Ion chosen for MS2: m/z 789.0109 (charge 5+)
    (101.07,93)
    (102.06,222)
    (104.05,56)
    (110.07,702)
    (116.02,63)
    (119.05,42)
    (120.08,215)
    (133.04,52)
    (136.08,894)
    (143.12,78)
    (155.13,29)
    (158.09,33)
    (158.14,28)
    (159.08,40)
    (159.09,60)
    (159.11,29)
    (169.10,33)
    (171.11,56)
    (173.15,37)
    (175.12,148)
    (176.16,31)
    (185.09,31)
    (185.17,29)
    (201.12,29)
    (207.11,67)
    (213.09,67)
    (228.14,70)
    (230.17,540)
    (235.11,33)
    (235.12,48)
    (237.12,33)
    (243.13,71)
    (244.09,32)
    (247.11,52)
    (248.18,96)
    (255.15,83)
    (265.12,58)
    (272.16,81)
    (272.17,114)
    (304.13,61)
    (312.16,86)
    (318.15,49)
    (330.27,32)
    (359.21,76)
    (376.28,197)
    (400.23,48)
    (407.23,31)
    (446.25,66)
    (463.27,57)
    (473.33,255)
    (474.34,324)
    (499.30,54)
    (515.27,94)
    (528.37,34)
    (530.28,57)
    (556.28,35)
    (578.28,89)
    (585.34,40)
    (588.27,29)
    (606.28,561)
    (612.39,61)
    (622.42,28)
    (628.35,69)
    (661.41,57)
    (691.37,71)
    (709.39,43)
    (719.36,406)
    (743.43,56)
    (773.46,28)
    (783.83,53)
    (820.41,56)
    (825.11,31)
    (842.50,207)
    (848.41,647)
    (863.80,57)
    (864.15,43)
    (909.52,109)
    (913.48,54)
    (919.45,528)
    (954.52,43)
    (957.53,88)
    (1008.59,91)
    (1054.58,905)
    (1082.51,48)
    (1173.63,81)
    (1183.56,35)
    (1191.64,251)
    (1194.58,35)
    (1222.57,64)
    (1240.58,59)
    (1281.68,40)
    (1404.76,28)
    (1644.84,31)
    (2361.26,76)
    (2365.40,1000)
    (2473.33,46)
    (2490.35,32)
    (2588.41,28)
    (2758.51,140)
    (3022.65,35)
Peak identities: y1 at 175.12 | y2 at 272.17 | y3 at 400.23 | y4 at 499.30 | y5 at 612.39 | y6 at 743.43 | y7 at 842.50 | y9 at 1054.58 | y10 at 1191.64 | y12 at 1404.76 | y19 at 2361.26 | y21 at 2588.41 | y23 at 2758.51 | b1 at 359.21 | b2 at 446.25 | b3 at 606.28 | b4 at 719.36 | b5 at 848.41 | b6 at 919.45 | b7 at 1082.51 | b8 at 1183.56 | b9 at 1240.58 | y1-NH3 at 158.09 | y2-NH3 at 255.15 | y10-H2O at 1173.63 | y14-NH3 at 1644.84 | b3-H2O at 588.27 | b9-H2O at 1222.57 | a3 at 578.28 | a4 at 691.37 | a5 at 820.41 | int GI-CO at 143.12 | int TG at 159.08 | int GI at 171.11 | int PD-CO at 185.09 | int AY-CO at 207.11 | int PD at 213.09 | int VQ at 228.14 | int AY at 235.11 | int HP at 235.12 | int YT-CO at 237.12 | int LE at 243.13 | int DQ at 244.09 | int YT-H2O at 247.11 | int YT at 265.12 | int TGI at 272.16 | int PDV at 312.16 | int GLK[TMT6plex] at 528.37 | int PDVML at 556.28 | imm(Q) at 101.07 | imm(E) at 102.06 | imm(M) at 104.05 | imm(H) at 110.07 | imm(C(cam)) at 133.04 | imm(Y) at 136.08 | tag ion at 230.17
Interpretation: [TMT6plex]-ESC[Carbamidomethyl]LEAYTGIVQGLK[TMT6plex]GDQENVHPDVMLVQPR
Posterior probability: 0.99
Elemental formula: C165[13C]8H280N44[15N]2O54S2
Share of listed intensity explained: 69%
Bonds covered: 21 of 30
Protein: Importin subunit beta-1 (KPNB1, Q14974)
Position in protein: 763-793
Protein's organism: Homo sapiens
Neutral mass: 3940.018 Da

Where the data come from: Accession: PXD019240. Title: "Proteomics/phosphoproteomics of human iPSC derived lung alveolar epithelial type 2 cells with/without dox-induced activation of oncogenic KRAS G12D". Sample organism: Homo sapiens. Sample conditions: strain: iPSC line with NKX2-1 GFP and SFTPC tdTomato reporters; material: iPSC-derived alveolar epithelial type 2 cells; genotype: doxycycline-inducible KRAS G12D in AAVS1; extract: whole proteome; tmt mix: doxycycline vs vehicle. The digestion used trypsin. Data were collected on Q Exactive HF-X. Fragment m/z values are singly charged equivalents where a charge could be assigned, and as recorded otherwise.